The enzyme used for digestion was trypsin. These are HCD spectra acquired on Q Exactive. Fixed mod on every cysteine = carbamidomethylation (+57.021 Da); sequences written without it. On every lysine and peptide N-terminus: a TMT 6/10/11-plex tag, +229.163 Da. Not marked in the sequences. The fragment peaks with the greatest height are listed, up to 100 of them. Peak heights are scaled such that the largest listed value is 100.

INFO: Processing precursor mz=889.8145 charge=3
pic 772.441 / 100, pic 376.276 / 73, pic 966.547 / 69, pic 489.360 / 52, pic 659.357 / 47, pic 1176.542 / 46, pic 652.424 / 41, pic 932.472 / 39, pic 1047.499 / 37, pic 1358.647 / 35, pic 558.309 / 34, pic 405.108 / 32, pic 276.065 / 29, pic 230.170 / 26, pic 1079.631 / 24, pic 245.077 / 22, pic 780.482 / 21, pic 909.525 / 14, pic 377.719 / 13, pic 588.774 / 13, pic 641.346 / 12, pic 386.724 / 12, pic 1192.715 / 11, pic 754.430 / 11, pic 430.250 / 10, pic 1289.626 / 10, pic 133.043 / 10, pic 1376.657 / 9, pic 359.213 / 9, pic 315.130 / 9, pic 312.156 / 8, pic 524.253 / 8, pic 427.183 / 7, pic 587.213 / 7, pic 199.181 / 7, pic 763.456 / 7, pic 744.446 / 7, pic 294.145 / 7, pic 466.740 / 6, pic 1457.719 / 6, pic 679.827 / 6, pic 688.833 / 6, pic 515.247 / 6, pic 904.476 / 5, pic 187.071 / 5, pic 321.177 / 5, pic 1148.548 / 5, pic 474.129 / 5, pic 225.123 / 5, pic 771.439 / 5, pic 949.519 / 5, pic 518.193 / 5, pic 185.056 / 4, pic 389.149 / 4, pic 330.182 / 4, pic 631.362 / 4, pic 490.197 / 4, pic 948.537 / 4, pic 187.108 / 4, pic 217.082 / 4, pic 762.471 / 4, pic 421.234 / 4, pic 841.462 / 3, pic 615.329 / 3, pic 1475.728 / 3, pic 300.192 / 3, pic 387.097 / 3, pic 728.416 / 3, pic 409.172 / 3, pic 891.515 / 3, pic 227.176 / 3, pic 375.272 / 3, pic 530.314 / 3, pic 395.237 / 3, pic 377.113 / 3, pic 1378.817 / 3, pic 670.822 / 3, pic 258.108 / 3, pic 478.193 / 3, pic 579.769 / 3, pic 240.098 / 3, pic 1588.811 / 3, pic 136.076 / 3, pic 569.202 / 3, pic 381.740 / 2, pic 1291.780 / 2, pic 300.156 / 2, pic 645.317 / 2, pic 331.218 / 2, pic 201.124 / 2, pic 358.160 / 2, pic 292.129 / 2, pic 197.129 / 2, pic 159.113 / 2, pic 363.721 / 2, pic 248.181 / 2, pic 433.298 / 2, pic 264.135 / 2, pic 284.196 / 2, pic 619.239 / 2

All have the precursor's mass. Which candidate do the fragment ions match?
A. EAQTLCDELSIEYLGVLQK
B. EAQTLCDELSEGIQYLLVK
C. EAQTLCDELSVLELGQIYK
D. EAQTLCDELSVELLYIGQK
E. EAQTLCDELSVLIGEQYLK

Chosen: E (EAQTLCDELSVLIGEQYLK). Ion types: b and y; matched: 13 for A, 13 for B, 19 for C, 15 for D and 22 for E.

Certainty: 0.99
Peak identities:
* 376.276 = y1
* 489.360 = y2
* 652.424 = y3
* 780.482 = y4
* 909.525 = y5
* 966.547 = y6
* 1079.631 = y7
* 1192.715 = y8
* 1291.780 = y9
* 1378.817 = y10
* 359.213 = b1
* 430.250 = b2
* 558.309 = b3
* 659.357 = b4
* 772.441 = b5
* 932.472 = b6
* 1047.499 = b7
* 1176.542 = b8
* 1289.626 = b9
* 1376.657 = b10
* 1475.728 = b11
* 1588.811 = b12
* 762.471 = y4-H2O
* 763.456 = y4-NH3
* 891.515 = y5-H2O
* 948.537 = y6-H2O
* 949.519 = y6-NH3
* 641.346 = b4-H2O
* 754.430 = b5-H2O
* 1358.647 = b10-H2O
* 1457.719 = b11-H2O
* 331.218 = a1
* 530.314 = a3
* 631.362 = a4
* 744.446 = a5
* 904.476 = a6
* 1148.548 = a8
* 159.113 = int. SV-CO
* 187.071 = int. GE
* 187.108 = int. SV
* 199.181 = int. LI-CO
* 201.124 = int. LS
* 217.082 = int. DE-CO
* 227.176 = int. LI
* 240.098 = int. EQ-H2O
* 245.077 = int. DE
* 258.108 = int. EQ
* 264.135 = int. QY-CO
* 276.065 = int. CD
* 284.196 = int. LIG
* 292.129 = int. QY
* 300.156 = int. IGE
* 300.192 = int. LSV
* 315.130 = int. GEQ
* 358.160 = int. DEL
* 387.097 = int. CDE-H2O
* 389.149 = int. LCD
* 405.108 = int. CDE
* 478.193 = int. GEQY
* 490.197 = int. TLCD
* 518.193 = int. LCDE
* 133.043 = C(cam) immonium
* 136.076 = Y immonium
* 230.170 = tag ion